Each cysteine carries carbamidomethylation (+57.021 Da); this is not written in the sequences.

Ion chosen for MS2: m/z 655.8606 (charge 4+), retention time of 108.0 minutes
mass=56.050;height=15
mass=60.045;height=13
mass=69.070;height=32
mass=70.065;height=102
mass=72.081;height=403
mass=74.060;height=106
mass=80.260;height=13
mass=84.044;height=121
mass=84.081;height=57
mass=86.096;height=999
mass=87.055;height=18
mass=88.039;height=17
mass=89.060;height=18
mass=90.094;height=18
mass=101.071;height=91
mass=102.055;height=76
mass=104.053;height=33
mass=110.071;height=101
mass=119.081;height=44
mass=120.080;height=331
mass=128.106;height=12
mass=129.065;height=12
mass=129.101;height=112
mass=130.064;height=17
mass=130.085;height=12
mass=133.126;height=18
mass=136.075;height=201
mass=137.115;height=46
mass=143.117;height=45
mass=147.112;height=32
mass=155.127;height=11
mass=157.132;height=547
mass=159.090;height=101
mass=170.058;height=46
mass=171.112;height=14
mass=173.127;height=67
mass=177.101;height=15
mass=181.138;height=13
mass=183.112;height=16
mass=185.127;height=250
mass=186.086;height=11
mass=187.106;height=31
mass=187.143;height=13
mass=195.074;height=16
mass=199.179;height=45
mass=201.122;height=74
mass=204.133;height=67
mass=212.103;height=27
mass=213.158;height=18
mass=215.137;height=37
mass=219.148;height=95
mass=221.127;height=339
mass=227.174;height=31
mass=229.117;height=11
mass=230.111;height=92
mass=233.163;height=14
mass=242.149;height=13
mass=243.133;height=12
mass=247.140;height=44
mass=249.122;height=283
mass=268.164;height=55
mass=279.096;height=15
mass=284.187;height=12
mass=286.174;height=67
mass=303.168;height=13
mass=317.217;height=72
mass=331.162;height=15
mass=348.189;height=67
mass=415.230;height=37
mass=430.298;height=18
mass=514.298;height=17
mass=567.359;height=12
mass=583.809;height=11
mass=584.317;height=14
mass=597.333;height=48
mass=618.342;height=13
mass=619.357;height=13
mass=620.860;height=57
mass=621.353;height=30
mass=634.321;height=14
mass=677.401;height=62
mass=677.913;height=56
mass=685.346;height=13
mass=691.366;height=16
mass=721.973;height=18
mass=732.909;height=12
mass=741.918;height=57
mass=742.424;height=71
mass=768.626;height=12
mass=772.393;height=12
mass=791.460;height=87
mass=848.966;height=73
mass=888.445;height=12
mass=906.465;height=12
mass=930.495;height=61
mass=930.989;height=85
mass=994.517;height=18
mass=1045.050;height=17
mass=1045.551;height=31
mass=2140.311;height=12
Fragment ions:
147.112: y1 +K
74.060: y1(2+)
204.133: y2 +G
317.217: y3 +I
430.298: y4 +L
567.359: y5 +H
284.187: y5(2+)
620.860: y10(2+)
677.401: y11(2+) +L
741.918: y12(2+) +E
791.460: y13(2+) +V
848.966: y14(2+) +D
930.495: y15(2+) +Y
994.517: y16(2+) +Q
1045.050: y17(2+) +T
185.127: b2 +AI
286.174: b3 +T
906.465: b15(2+)
129.101: y1-H2O
130.085: y1-NH3
187.106: y2-NH3
732.909: y12-H2O(2+)
268.164: b3-H2O
415.230: b4-H2O
514.298: b5-H2O
157.132: a2
143.117: int IG-CO
171.112: int IG
173.127: int VT-CO
183.112: int VT-H2O
187.143: int IT-CO
199.179: int LI-CO
201.122: int VT
212.103: int TQ-H2O
215.137: int IT
219.148: int FV-CO
221.127: int TF-CO
227.174: int LI
229.117: int VE
230.111: int TQ
243.133: int EL
247.140: int FV
249.122: int TF
279.096: int YD
348.189: int TFV
72.081: immonium V
84.044: immonium E-H2O
84.081: immonium K-NH3
86.096: immonium L/I
88.039: immonium D
101.071: immonium Q
102.055: immonium E
110.071: immonium H
120.080: immonium F
136.075: immonium Y
742.424: y12(2+) M+1
930.989: y15(2+) M+1
1045.551: y17(2+) M+1
Possible identities: {"AITFVTQYDVELFQRIEHLIGK": "high"}
Mods: none
Formula: C122H190N30O34
Theoretical neutral mass: 2619.4061 Da
Error: +2.8 ppm
Intensity explained: 85%
Backbone bonds with an ion: 16 of 21
Species: Homo sapiens
Neutral mass: 2619.413 Da
Order not shown by the fragments: A1-I2, F4-V5, F13-R15, I16-E17

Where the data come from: Source organism: Homo sapiens. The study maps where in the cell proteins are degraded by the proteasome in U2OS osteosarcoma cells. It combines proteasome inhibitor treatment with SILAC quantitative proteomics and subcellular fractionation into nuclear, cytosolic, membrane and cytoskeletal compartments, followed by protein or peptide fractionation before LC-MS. Experimental condition: strain: U2OS; material: cells; method: SILAC labelling, Q Exactive. Protein digestion was performed with trypsin. The peptide ions were fragmented by HCD.